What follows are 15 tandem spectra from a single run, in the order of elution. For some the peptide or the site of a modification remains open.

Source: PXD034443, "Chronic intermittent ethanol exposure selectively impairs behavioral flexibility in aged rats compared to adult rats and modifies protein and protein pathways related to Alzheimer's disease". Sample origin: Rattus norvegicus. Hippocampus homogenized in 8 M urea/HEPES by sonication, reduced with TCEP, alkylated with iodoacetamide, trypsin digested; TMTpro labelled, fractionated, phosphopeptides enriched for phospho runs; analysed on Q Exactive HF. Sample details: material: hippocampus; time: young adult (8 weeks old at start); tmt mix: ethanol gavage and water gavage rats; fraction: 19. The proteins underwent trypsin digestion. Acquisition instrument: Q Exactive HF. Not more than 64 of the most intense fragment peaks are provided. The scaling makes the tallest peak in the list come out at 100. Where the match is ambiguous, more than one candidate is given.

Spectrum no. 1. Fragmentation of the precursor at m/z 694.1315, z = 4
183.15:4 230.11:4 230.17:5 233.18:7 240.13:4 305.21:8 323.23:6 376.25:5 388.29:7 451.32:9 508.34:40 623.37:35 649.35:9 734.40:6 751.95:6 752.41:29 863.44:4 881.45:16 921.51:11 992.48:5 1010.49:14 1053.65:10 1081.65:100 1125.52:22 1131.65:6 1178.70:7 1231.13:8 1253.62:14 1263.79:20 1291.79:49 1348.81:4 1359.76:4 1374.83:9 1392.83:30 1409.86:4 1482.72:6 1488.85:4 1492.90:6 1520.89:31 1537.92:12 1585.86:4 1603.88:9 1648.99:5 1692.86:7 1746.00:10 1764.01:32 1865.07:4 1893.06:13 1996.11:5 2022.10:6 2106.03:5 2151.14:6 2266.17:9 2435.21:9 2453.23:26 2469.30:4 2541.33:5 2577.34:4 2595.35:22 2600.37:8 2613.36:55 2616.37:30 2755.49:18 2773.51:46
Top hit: ASGEK[TMTpro]PITQK[TMTpro]DEEEDGK[TMTpro] (90%)
Peak identities: 305.21 (whole tag); 451.32 (y1); 508.34 (y2); 623.37 (y3); 734.40 (y4-18); 752.41 (y4); 863.44 (y5-18); 881.45 (y5); 992.48 (y6-18); 1010.49 (y6); 1125.52 (y7); 1648.99 (b10); 1746.00 (b11-18); 1764.01 (b11); 1865.07 (a12); 1893.06 (b12); 2022.10 (b13); 2151.14 (b14); 2266.17 (b15); 2773.51 (prec)

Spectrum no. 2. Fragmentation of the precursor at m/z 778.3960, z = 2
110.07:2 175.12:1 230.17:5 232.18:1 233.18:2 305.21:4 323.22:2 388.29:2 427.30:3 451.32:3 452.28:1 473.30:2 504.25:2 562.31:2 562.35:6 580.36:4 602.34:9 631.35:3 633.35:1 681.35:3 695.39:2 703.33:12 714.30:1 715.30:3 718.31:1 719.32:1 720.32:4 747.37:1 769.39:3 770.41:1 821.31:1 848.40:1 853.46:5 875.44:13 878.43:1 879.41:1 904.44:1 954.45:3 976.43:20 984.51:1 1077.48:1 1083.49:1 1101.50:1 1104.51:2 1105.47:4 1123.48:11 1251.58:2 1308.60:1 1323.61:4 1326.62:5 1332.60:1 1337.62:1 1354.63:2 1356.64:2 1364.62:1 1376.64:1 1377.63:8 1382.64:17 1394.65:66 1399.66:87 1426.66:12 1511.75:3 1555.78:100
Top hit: [TMTpro]-FNDGTDEK[TMTpro] with a sodium ion in place of a proton (+21.982 Da) (unlocalised) (40%)
Peak identities: 305.21 (whole tag); 451.32 (y1); 452.28 (b1); 562.35 (y2-18); 580.36 (y2); 695.39 (y3); 703.33 (b3); 769.39 (prec-18^2); 853.46 (y5); 976.43 (b6); 1077.48 (a7); 1104.51 (y7); 1105.47 (b7); 1555.78 (prec)

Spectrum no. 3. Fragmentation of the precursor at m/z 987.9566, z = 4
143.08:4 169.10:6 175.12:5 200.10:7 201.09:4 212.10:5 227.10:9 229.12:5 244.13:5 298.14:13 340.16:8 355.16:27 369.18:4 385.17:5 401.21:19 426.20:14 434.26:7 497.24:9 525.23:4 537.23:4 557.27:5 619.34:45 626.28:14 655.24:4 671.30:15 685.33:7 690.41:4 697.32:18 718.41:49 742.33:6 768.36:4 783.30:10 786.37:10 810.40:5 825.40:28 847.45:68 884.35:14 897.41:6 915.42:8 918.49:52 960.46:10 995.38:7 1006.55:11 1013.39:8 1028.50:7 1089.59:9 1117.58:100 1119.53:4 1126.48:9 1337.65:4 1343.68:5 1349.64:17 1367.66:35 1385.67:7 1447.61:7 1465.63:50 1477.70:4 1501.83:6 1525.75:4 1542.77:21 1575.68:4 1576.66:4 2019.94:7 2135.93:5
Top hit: [TMTpro]-EGQVEAAQPEQAAEAPAESSAQPNQLETGASS[Phospho]PER (70%); or [TMTpro]-EGQVEAAQPEQAAEAPAESSAQPNQLETGAS[Phospho]SPER (25%)
These differ only in where the modification sits.
Peak identities, assuming the first: 143.08 (int AA); 169.10 (int AP); 175.12 (y1); 200.10 (int AQ); 201.09 (int EA); 212.10 (int PN); 227.10 (int PE); 229.12 (int VE); 298.14 (int EAP); 340.16 (int QPN); 355.16 (int QPE); 369.18 (int AEAP); 385.17 (int PAES); 401.21 (y3); 426.20 (int AQPE); 434.26 (b1); 497.24 (int PEQAA); 557.27 (y5-98); 619.34 (b3); 626.28 (int PEQAAE); 655.24 (y5); 685.33 (y7-98); 690.41 (a4); 718.41 (b4); 783.30 (y7); 786.37 (y8-98); 847.45 (b5); 884.35 (y8); 915.42 (y9-98); 918.49 (b6); 995.38 (y9-18); 1013.39 (y9); 1028.50 (y10-98); 1089.59 (a8); 1117.58 (b8); 1126.48 (y10); 1343.68 (b10); 1367.66 (y13-98); 1447.61 (y13-18); 1465.63 (y13); 1525.75 (b12-17); 1542.77 (b12); 1575.68 (y14-18); 1576.66 (y14-17); 2135.93 (y20)

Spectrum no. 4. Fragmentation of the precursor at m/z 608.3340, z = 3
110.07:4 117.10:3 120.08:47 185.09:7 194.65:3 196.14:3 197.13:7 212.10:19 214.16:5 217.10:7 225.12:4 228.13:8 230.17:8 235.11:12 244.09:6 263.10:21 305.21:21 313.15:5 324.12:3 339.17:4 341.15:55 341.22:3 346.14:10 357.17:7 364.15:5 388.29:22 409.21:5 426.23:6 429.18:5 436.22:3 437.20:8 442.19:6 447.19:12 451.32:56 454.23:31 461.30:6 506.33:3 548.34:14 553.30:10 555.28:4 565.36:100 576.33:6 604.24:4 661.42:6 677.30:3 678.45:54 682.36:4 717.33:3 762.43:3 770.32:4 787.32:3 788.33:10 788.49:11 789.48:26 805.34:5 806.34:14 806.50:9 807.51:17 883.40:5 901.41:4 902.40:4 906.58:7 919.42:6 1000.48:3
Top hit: FDTTPNELVQLNK[TMTpro] (99%)
Peak identities: 120.08 (imm(F)); 212.10 (int PN); 228.13 (int VQ); 235.11 (a2); 244.09 (int NE); 263.10 (b2); 305.21 (whole tag); 313.15 (int TPN); 339.17 (int NEL-18); 341.15 (int PNE); 341.22 (int LVQ); 346.14 (b3-18); 357.17 (int NEL); 364.15 (b3); 442.19 (int TPNE); 447.19 (b4-18); 451.32 (y1); 454.23 (int PNEL); 548.34 (y2-17); 553.30 (int PNELV); 565.36 (y2); 661.42 (y3-17); 678.45 (y3); 787.32 (b7-18); 788.49 (y4-18); 789.48 (y4-17); 805.34 (b7); 806.50 (y4)

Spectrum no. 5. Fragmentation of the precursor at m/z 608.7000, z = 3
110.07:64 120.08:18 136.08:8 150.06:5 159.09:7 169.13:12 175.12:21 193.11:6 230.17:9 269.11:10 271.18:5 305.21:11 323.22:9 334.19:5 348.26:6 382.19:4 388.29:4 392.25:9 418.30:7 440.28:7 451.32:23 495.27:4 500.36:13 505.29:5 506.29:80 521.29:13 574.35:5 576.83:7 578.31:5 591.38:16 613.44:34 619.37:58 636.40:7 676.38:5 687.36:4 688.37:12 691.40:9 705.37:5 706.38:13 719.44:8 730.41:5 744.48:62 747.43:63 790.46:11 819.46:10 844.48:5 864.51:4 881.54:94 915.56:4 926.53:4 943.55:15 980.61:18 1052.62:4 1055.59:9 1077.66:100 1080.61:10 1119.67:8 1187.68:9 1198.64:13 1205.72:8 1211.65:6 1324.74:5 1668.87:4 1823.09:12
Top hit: [TMTpro]-SNLQPVHMILVLR (99%)
Peak identities: 110.07 (imm(H)); 175.12 (y1); 269.11 (int HM); 271.18 (y2-17); 305.21 (whole tag); 334.19 (int PVH); 382.19 (int HMI); 392.25 (b1); 495.27 (int HMIL); 500.36 (y4); 506.29 (b2); 578.31 (int PVHMI); 591.38 (a3); 613.44 (y5); 619.37 (b3); 691.40 (int PVHMIL); 719.44 (a4); 730.41 (b4-17); 744.48 (y6); 747.43 (b4); 844.48 (b5); 864.51 (y7-17); 881.54 (y7); 915.56 (a6); 926.53 (b6-17); 943.55 (b6); 980.61 (y8); 1052.62 (a7); 1077.66 (y9); 1080.61 (b7); 1205.72 (y10); 1211.65 (b8); 1324.74 (b9)

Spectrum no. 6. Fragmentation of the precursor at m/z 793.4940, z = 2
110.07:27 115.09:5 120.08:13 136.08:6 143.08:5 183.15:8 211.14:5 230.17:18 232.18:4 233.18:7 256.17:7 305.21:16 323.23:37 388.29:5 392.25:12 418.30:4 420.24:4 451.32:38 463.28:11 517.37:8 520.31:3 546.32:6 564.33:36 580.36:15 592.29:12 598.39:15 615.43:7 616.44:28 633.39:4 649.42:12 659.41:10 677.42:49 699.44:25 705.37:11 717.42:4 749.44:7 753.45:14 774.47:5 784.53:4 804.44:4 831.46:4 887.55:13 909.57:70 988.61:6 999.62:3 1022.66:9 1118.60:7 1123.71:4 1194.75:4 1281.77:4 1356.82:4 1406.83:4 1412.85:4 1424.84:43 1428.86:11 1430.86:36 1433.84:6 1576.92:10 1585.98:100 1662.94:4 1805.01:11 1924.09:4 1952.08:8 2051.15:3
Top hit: [TMTpro]-SATLPITFK[TMTpro] (99%)
Peak identities: 120.08 (imm(F)); 305.21 (whole tag); 392.25 (b1); 451.32 (y1); 463.28 (b2); 546.32 (b3-18); 564.33 (b3); 598.39 (y2); 649.42 (a4); 659.41 (b4-18); 677.42 (b4); 699.44 (y3); 774.47 (b5); 887.55 (b6); 909.57 (y5); 988.61 (b7); 1022.66 (y6); 1123.71 (y7); 1194.75 (y8); 1585.98 (prec)

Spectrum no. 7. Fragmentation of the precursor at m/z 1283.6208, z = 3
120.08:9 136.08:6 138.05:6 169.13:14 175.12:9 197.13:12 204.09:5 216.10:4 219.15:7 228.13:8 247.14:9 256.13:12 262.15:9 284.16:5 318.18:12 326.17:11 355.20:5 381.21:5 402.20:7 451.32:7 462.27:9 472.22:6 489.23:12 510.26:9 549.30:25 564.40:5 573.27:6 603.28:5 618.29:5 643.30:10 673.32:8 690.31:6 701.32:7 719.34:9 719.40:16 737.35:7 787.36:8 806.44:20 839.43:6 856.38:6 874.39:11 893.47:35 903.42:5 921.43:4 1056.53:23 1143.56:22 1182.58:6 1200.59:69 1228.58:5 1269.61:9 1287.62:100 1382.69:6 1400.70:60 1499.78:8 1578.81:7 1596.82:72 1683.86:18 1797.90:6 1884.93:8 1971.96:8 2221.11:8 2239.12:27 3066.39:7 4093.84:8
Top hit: SSVQSFTPSPVEYNSPGLSSNSPVLSGSYSSGISSLSR (99%)
Peak identities: 120.08 (imm(F)); 136.08 (imm(Y)); 169.13 (int PV-28); 175.12 (y1); 197.13 (int PV); 216.10 (int QS); 228.13 (int VQ); 256.13 (b3-18); 262.15 (y2); 284.16 (int SPV); 326.17 (int PVE); 355.20 (int SPGL); 381.21 (int PSPV); 402.20 (b4); 462.27 (y4); 489.23 (b5); 510.26 (int PSPVE); 549.30 (y5); 603.28 (int PVEYN); 618.29 (b6-18); 673.32 (int PSPVEY); 690.31 (int PVEYNS); 719.34 (b7-18); 719.40 (y7); 737.35 (b7); 806.44 (y8); 893.47 (y9); 903.42 (b9-18); 921.43 (b9); 1056.53 (y10); 1143.56 (y11); 1182.58 (y12-18); 1200.59 (y12); 1228.58 (b12-18); 1269.61 (y13-18); 1287.62 (y13); 1382.69 (y14-18); 1400.70 (y14); 1499.78 (y15); 1578.81 (y16-18); 1596.82 (y16); 1683.86 (y17); 1797.90 (y18); 1884.93 (y19); 1971.96 (y20); 2221.11 (y23-18); 2239.12 (y23)

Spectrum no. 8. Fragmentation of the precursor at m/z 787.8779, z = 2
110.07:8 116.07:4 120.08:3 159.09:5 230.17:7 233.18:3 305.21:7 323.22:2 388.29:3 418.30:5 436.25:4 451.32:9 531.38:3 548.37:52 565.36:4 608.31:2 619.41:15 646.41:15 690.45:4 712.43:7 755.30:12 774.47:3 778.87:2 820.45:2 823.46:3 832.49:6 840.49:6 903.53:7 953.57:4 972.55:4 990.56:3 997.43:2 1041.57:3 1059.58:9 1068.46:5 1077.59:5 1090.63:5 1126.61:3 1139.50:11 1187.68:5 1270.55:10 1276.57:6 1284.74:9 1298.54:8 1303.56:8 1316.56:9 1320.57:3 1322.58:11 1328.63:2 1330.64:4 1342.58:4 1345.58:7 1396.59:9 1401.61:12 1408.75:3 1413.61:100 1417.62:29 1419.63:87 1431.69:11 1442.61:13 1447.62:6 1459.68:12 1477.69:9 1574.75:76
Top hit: [TMTpro]-MAALEQC[Carbamidomethyl]LSEP and a sodium ion in place of a proton (+21.982 Da), position not fixed by the fragments (40%)
Peak identities: 116.07 (y1); 305.21 (whole tag); 436.25 (b1); 755.30 (y6); 778.87 (prec-18^2); 820.45 (b5); 997.43 (y8); 1068.46 (y9); 1139.50 (y10); 1431.69 (a10); 1459.68 (b10); 1574.75 (prec)

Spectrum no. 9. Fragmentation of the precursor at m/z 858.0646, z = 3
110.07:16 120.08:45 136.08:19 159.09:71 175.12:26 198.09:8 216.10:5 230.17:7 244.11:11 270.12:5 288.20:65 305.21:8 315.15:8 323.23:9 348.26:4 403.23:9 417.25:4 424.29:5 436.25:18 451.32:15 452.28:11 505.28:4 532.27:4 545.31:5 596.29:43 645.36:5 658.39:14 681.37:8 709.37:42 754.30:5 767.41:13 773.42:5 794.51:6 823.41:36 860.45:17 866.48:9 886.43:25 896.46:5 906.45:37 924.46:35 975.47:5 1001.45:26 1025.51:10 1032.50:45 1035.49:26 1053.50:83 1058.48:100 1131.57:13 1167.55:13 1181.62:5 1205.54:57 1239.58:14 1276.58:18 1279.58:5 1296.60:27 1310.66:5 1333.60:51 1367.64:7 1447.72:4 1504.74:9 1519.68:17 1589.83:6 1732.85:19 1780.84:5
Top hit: [TMTpro]-MC[Carbamidomethyl]INTEWGAFGDDGS[Dehydrated]LEDIR (55%); or [TMTpro]-MC[Carbamidomethyl]INTEWGAFGDD[Dehydrated]GSLEDIR (35%)
These differ only in where the modification sits.
Peak identities, assuming the first: 120.08 (imm(F)); 159.09 (imm(W)); 175.12 (y1); 198.09 (int NT-18); 216.10 (int NT); 244.11 (int WG); 288.20 (y2); 305.21 (whole tag); 315.15 (int WGA); 403.23 (y3); 436.25 (b1); 532.27 (y4); 596.29 (b2); 645.36 (y5); 681.37 (a3); 709.37 (b3); 823.41 (b4); 886.43 (y8); 896.46 (a5); 906.45 (b5-18); 924.46 (b5); 1001.45 (y9); 1025.51 (a6); 1035.49 (b6-18); 1053.50 (b6); 1058.48 (y10); 1205.54 (y11); 1239.58 (b7); 1276.58 (y12); 1279.58 (b8-17); 1296.60 (b8); 1333.60 (y13); 1367.64 (b9); 1519.68 (y14)

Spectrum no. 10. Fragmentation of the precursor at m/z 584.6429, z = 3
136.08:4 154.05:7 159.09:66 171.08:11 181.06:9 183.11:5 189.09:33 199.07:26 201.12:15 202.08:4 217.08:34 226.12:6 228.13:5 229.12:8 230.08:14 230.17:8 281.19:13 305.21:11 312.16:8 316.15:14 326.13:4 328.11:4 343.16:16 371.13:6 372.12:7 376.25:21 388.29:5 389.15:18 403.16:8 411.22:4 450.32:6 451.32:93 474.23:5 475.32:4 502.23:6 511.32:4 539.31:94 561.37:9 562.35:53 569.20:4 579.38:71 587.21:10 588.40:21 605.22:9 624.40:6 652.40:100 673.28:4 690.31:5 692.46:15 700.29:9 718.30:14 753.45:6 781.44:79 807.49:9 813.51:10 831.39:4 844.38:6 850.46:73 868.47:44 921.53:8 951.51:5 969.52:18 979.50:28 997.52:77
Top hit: SEWSDLLNDLQK[TMTpro] (99%)
Peak identities: 159.09 (imm(W)); 189.09 (a2); 199.07 (b2-18); 217.08 (b2); 305.21 (whole tag); 316.15 (int SDL); 343.16 (int LND); 371.13 (int WSD-18); 389.15 (int WSD); 403.16 (b3); 451.32 (y1); 502.23 (int WSDL); 561.37 (y2-18); 562.35 (y2-17); 579.38 (y2); 587.21 (b5-18); 605.22 (b5); 690.31 (a6); 692.46 (y3); 700.29 (b6-18); 718.30 (b6); 807.49 (y4); 831.39 (b7); 921.53 (y5)

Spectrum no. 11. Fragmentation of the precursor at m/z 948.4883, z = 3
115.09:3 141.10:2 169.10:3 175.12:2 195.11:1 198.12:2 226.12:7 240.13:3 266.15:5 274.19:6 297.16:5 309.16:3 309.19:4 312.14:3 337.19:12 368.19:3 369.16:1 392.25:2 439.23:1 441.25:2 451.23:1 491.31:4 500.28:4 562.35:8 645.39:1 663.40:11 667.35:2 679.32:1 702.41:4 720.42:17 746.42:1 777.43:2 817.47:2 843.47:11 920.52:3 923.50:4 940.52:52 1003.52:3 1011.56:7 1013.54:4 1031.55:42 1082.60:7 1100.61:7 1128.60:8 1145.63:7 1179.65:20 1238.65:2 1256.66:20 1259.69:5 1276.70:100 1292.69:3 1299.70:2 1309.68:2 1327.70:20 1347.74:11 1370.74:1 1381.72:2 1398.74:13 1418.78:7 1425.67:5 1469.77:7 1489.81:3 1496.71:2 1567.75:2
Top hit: [TMTpro]-SVATGPMT[Phospho]PQAAAPPAAPPVFPEVR (95%)
Peak identities: 141.10 (int AP-28); 169.10 (int AP); 175.12 (y1); 195.11 (int PP); 198.12 (int PQ-28); 226.12 (int PQ); 240.13 (int AAP); 266.15 (int APP); 274.19 (y2); 297.16 (int PQA); 337.19 (int AAPP); 368.19 (int PQAA); 392.25 (b1); 439.23 (int PQAAA); 441.25 (int PPVF); 491.31 (b2); 500.28 (y4); 562.35 (b3); 645.39 (b4-18); 663.40 (b4); 667.35 (int PPVFPE); 702.41 (b5-18); 720.42 (b5); 746.42 (y6); 817.47 (b6); 843.47 (y7); 923.50 (y8-17); 940.52 (y8); 1011.56 (y9); 1013.54 (y20-98^2); 1031.55 (b8-98); 1082.60 (y10); 1128.60 (b9-98); 1179.65 (y11); 1256.66 (b10-98); 1259.69 (y12-17); 1276.70 (y12); 1327.70 (b11-98); 1347.74 (y13); 1398.74 (b12-98); 1418.78 (y14); 1425.67 (b11); 1469.77 (b13-98); 1489.81 (y15); 1496.71 (b12); 1567.75 (b13)

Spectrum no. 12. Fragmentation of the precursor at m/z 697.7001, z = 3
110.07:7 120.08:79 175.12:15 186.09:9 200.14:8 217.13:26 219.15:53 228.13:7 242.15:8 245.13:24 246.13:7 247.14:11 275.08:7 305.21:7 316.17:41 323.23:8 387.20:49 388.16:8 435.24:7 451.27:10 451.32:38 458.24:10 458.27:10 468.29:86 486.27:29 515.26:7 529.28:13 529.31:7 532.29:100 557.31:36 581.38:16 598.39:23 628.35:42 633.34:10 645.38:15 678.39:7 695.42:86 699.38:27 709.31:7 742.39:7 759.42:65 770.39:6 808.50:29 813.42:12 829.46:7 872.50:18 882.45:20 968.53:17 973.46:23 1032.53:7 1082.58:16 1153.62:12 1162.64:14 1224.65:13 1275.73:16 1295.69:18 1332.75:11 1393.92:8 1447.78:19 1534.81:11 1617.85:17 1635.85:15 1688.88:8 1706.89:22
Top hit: FVPFAAVAAANC[Carbamidomethyl]INIPLM[Oxidation]R (98%)
Peak identities: 120.08 (imm(F)); 175.12 (y1); 219.15 (a2); 242.15 (int AAV); 247.14 (b2); 316.17 (int PFA); 387.20 (int PFAA); 388.16 (int NC[Carbamidomethyl]I); 435.24 (y3); 468.29 (y4-64); 486.27 (int PFAAV); 515.26 (y4-17); 532.29 (y4); 557.31 (int PFAAVA); 581.38 (y5-64); 628.35 (y5-17); 633.34 (b6); 645.38 (y5); 695.42 (y6-64); 742.39 (y6-17); 759.42 (y6); 808.50 (y7-64); 872.50 (y7); 968.53 (y8-64); 1032.53 (y8); 1082.58 (y9-64); 1153.62 (y10-64); 1224.65 (y11-64); 1295.69 (y12-64)

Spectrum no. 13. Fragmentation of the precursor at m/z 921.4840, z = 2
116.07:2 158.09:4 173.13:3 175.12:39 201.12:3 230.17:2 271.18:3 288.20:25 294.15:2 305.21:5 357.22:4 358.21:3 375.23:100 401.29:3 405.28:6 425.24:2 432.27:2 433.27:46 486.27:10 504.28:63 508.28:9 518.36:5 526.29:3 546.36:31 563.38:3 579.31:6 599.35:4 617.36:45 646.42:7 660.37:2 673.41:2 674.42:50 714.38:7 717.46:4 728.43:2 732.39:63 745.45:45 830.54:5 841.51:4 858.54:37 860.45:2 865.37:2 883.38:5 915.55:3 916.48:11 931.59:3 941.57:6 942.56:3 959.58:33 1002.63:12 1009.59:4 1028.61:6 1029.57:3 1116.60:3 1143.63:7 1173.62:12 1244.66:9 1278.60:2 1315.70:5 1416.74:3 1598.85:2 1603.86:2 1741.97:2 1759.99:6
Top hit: [TMTpro]-QLQALTC[Trioxidation]DLESLR (90%)
Peak identities: 158.09 (y1-17); 173.13 (int SL-28); 175.12 (y1); 201.12 (int SL); 271.18 (y2-17); 288.20 (y2); 305.21 (whole tag); 357.22 (y3-18); 358.21 (y3-17); 375.23 (y3); 405.28 (a1); 433.27 (b1); 486.27 (y4-18); 504.28 (y4); 518.36 (a2); 546.36 (b2); 599.35 (y5-18); 617.36 (y5); 646.42 (a3); 674.42 (b3); 714.38 (y6-18); 717.46 (a4); 728.43 (b4-17); 732.39 (y6); 745.45 (b4); 830.54 (a5); 841.51 (b5-17); 858.54 (b5); 865.37 (y7-18); 883.38 (y7); 931.59 (a6); 941.57 (b6-18); 942.56 (b6-17); 959.58 (b6); 1278.60 (y11-18)

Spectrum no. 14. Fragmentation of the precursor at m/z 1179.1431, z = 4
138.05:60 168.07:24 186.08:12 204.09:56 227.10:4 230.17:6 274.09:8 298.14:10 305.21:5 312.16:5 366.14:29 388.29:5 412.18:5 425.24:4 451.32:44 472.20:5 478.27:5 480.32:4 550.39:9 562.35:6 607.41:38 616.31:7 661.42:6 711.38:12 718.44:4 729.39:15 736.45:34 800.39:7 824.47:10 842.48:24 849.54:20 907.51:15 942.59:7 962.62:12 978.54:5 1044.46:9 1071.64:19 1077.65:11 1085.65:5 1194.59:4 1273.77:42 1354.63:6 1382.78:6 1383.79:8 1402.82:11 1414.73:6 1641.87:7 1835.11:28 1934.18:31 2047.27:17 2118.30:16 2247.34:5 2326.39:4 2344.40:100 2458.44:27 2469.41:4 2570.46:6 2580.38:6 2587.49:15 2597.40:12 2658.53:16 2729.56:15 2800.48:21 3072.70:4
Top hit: SFQGPVLIGSSQGGVNIEDVAAENPEAIVK[TMTpro]EPVDIIEGVK[TMTpro] (99%)
Peak identities: 227.10 (int PE); 298.14 (int PEA); 305.21 (whole tag); 312.16 (int PVD); 412.18 (int AENP); 425.24 (int PVDI); 451.32 (y1); 472.20 (int NIED); 480.32 (int PVLIG); 550.39 (y2); 562.35 (int K[TMTpro]E); 607.41 (y3); 616.31 (b6); 661.42 (int VK[TMTpro]E); 711.38 (b7-18); 718.44 (y4-18); 729.39 (b7); 736.45 (y4); 824.47 (b8-18); 842.48 (b8); 849.54 (y5); 942.59 (int PEAIVK[TMTpro]); 962.62 (y6); 1077.65 (y7); 1273.77 (y9); 1402.82 (y10); 1414.73 (b15); 1641.87 (b17); 1835.11 (y11); 1934.18 (y12); 2047.27 (y13); 2118.30 (y14); 2247.34 (y15); 2326.39 (y16-18); 2344.40 (y16); 2458.44 (y17); 2570.46 (y18-17); 2587.49 (y18); 2658.53 (y19); 2729.56 (y20); 3072.70 (y23)

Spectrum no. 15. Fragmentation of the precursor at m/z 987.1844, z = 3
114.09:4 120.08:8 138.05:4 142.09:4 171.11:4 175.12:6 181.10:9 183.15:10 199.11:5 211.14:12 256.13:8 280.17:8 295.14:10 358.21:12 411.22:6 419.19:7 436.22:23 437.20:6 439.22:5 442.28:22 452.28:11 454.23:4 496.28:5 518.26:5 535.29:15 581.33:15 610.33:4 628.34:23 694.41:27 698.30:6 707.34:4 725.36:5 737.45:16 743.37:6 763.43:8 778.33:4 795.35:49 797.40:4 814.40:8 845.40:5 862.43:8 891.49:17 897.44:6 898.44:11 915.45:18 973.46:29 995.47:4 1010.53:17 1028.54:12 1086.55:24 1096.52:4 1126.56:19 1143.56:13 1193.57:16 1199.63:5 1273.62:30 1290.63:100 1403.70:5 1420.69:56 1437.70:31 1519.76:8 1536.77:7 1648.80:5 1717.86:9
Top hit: [TMTpro]-FELC[Trioxidation]QLLPLFLPPTTVPPEC[Carbamidomethyl]HR (90%)
Peak identities: 120.08 (imm(F)); 171.11 (int PT-28); 175.12 (y1); 181.10 (int PT-18); 183.15 (int LP-28); 199.11 (int PT); 211.14 (int LP); 358.21 (int PLF); 452.28 (b1); 496.28 (int PPTTV); 581.33 (b2); 694.41 (b3); 698.30 (y5); 778.33 (y6-17); 795.35 (y6); 845.40 (b4); 973.46 (b5); 995.47 (y8); 1086.55 (b6); 1096.52 (y9); 1193.57 (y10); 1199.63 (b7); 1290.63 (y11); 1403.70 (y12)